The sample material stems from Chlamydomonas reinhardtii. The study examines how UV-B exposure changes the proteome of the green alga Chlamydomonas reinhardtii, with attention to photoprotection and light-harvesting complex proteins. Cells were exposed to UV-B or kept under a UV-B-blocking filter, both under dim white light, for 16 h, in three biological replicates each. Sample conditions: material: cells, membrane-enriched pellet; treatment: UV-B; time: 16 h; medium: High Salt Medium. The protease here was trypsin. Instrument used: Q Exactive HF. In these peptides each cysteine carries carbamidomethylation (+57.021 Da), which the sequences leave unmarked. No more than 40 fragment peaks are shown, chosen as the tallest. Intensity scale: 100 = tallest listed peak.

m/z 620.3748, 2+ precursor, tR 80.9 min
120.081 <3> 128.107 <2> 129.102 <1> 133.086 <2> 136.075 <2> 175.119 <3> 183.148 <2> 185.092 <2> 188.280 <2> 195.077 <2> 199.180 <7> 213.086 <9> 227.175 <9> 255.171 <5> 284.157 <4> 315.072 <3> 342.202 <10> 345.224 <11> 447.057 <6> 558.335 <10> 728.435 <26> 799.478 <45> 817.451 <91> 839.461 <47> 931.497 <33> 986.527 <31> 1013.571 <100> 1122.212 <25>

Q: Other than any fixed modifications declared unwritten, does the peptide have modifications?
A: No, none to report.

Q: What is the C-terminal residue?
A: Arginine, i.e. R.

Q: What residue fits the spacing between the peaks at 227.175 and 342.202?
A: Observed 115.027, residue mass 115.027, matched to aspartate (D).

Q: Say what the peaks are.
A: 175.12: y1, 558.34: y5, 728.44: y7, 799.48: y8, 1013.57: y10, 227.18: b2, 342.20: b3, 199.18: a2

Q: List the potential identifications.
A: LIDVAGLLQAAR
Posterior probability: 0.99

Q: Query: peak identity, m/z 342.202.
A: m/z: 342.202 | Ion: b3 | Description: the first 3 residues (LID), charge 1+

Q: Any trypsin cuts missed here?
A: No.